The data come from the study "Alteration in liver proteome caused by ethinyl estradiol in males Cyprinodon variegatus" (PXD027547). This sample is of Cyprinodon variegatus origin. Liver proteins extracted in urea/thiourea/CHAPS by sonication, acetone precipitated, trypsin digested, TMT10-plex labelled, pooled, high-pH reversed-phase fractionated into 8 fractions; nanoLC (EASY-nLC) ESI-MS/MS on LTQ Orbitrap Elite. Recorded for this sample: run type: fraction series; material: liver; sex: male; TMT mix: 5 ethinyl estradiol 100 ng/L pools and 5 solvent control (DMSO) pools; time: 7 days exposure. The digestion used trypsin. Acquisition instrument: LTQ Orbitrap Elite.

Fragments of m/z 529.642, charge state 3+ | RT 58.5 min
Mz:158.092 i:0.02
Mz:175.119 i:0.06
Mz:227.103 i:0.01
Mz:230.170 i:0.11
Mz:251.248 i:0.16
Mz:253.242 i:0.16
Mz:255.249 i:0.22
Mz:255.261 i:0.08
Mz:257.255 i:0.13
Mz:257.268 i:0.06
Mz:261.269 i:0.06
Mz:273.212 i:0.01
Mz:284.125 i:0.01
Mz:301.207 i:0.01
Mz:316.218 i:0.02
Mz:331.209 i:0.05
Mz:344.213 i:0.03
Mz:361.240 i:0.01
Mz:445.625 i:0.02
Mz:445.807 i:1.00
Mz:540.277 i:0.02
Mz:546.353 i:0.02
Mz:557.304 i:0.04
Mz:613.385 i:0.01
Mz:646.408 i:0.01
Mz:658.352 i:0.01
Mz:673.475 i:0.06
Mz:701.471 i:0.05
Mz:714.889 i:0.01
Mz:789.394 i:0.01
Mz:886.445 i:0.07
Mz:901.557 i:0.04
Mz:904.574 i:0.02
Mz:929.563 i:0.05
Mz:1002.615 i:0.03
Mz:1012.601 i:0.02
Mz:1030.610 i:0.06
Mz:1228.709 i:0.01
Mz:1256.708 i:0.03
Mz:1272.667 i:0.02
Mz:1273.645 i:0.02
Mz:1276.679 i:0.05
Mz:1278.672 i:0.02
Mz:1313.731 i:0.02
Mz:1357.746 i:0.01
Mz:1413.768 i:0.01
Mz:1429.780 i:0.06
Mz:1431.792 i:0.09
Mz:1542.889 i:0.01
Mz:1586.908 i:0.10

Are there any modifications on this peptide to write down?
Yes, it is modified: a TMT 6/10/11-plex tag on the N-terminus and a TMT 6/10/11-plex tag on K2.

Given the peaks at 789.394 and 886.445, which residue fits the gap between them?
Measured gap 97.051 versus residue mass 97.053: a match to proline (P).

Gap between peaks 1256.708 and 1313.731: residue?
With a residue mass of 57.021, glycine (G) matches the gap of 57.023.

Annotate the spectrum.
175.119 is y1, 331.209 is y3, 557.304 is y5, 658.352 is y6, 789.394 is y7, 886.445 is y8, 344.213 is b1, 701.471 is b2, 929.563 is b4, 1030.610 is b5, 1256.708 is b7, 1313.731 is b8, 158.092 is y1-NH3, 540.277 is y5-NH3, 1012.601 is b5-H2O, 316.218 is a1, 673.475 is a2, 1002.615 is a5, 1228.709 is a7, 1586.908 is p, 230.170 is whole tag

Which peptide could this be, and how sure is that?
[TMT6plex]-NK[TMT6plex]PMTPEGVR [very high]